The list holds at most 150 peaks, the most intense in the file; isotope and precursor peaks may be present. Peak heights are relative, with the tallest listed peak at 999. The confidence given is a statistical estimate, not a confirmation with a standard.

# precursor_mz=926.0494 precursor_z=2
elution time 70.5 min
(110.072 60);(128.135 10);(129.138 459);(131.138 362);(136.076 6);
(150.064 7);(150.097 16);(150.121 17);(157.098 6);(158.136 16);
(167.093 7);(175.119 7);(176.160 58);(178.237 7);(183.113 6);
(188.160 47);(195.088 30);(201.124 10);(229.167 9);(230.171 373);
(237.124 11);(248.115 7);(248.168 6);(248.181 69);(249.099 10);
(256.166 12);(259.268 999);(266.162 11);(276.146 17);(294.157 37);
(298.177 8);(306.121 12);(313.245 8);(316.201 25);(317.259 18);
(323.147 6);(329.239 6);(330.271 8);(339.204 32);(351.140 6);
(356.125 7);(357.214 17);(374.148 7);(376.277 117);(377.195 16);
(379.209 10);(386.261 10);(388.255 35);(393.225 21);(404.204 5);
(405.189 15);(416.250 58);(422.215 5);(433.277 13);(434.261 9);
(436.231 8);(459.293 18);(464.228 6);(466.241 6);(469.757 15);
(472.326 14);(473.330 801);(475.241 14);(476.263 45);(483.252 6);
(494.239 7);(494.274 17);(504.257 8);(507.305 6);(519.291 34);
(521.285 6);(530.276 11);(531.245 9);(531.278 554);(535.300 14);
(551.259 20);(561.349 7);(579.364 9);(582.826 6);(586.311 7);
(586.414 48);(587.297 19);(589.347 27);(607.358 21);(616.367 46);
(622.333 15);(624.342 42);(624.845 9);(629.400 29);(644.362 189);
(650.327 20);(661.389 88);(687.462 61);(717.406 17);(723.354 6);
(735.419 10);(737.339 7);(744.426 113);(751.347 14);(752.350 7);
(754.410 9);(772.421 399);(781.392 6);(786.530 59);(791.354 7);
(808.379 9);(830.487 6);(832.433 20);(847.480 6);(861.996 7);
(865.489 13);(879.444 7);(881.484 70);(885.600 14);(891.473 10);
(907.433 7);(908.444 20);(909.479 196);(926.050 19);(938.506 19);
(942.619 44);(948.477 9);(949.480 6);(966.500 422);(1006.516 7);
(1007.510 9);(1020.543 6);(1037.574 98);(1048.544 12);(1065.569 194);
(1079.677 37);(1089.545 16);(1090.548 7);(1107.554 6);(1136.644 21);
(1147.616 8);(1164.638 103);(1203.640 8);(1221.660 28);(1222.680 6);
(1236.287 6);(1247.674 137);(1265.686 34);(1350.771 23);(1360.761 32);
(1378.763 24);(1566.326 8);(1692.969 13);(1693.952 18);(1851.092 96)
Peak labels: 376.277 y1 +K[+229.1629] | 473.330 y2 +P | 586.414 y3 +I | 687.462 y4 +T | 786.530 y5 +V | 885.600 y6 +V | 942.619 y7 +G | 1079.677 y8 +H | 416.250 b1 +[+229.1629]-W | 531.278 b2 +D | 644.362 b3 +L | 772.421 b4 +Q | 909.479 b5 +H | 966.500 b6 +G | 1065.569 b7 +V | 1164.638 b8 +V | 582.826 b8 2+ | 1265.686 b9 +T | 1378.763 b10 +I | 754.410 b4-H2O | 891.473 b5-H2O | 475.241 b6-NH3 2+ | 1048.544 b7-NH3 | 1147.616 b8-NH3 | 1247.674 b9-H2O | 624.342 b9-H2O 2+ | 1360.761 b10-H2O | 388.255 a1 | 616.367 a3 | 744.426 a4 | 881.484 a5 | 938.506 a6 | 1037.574 a7 | 1136.644 a8 | 1350.771 a10 | 926.050 parent 2+ | 1851.092 parent | 157.098 internal-GV | 167.093 internal-HG-CO | 183.113 internal-VT-H2O | 195.088 internal-HG | 201.124 internal-VT | 256.166 internal-GVV | 294.157 internal-HGV | 323.147 internal-QHG | 357.214 internal-GVVT | 379.209 internal-LQH | 393.225 internal-HGVV | 422.215 internal-QHGV | 436.231 internal-LQHG | 494.239 internal-DLQH | 110.072 imm(H) | 230.171 intact tag | 128.135 reporter | 129.138 reporter | 131.138 reporter | 624.845 b9-H2O 2+ 13C
Leading candidate: [+229.1629]-WDLQHGVVTIPK[+229.1629] (confidence 0.99)
Precursor error: +1.2 ppm; Intensity explained: 71%; Neutral mass: 1850.084 Da; Order not fixed by the main ion series: none

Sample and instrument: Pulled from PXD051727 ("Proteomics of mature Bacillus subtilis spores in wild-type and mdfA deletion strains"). Species of origin: Bacillus subtilis PY79. Sample details: strain: PY79; material: mature spores; extract: high pH reversed-phase peptide fraction; fraction: 6. Proteins were subjected to digestion with trypsin. Source instrument: Orbitrap Fusion.